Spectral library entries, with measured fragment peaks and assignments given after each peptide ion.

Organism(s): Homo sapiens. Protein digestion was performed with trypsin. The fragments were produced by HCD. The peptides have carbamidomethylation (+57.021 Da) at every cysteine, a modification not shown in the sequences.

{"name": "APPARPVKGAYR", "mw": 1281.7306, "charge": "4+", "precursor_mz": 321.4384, "peak_mz": [110.071,120.080,129.102,133.127,136.075,137.116,141.101,149.023,155.126,169.096,175.118,181.138,185.126,199.180,247.165,278.192,303.679,303.930,325.203,338.181,366.543,372.219,392.248,404.570,407.306,409.218,414.231,466.238,473.789,493.321,500.786,506.375,509.299,521.315,527.321,549.314,552.358,557.825,594.333,790.453], "height": [283,429,366,106,238,126,392,118,74,131,150,97,67,96,142,57,204,80,139,94,69,1000,55,183,72,71,162,502,57,109,63,66,594,129,79,58,144,646,95,92], "annotation": ["","","","","immonium Y","","a2","","","b2","y1","","","","","","y11^4","y11^4 M+1","","y2","","y10^3","","y11^3","","y3","","y4","","","y9-NH3^2","","y9^2","internal-PARPV","","y10-NH3^2","","y10^2","y5","y7"]}
Reliability: 99%

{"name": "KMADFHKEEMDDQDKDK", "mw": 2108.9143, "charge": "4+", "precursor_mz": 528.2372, "peak_mz": [147.113,201.124,215.122,226.120,244.130,262.140,285.135,308.651,374.677,390.235,413.207,429.180,446.207,469.757,505.263,519.732,523.981,524.233,524.482,550.245,555.581,599.290,616.295,617.602,617.754,655.277,661.283,661.616,690.806,691.304,697.316,730.337,739.312,748.344,806.425,825.404,826.423,863.381,925.905,926.402], "height": [509,563,381,302,375,585,435,510,546,589,737,512,544,322,751,315,639,1000,754,304,578,308,717,532,295,315,544,736,400,429,845,436,314,302,359,510,325,571,333,441], "annotation": ["y1","","","","y2-H2O","y2","internal-FH","y5-NH3^2","y6^2","y3","","b4-NH3","b4","","y4","","p-NH3^4","p-NH3^4 M+1","p-NH3^4 M+2","b9-NH3^2","y13^3","","y5-NH3","y15^3","y10-H2O^2","b16^3","y16^3","y16^3 M+1","y11^2","y11^2 M+1","","b6","b12^2","y6","","","","y7","y15^2","y15^2 M+1"]}
Reliability: 99%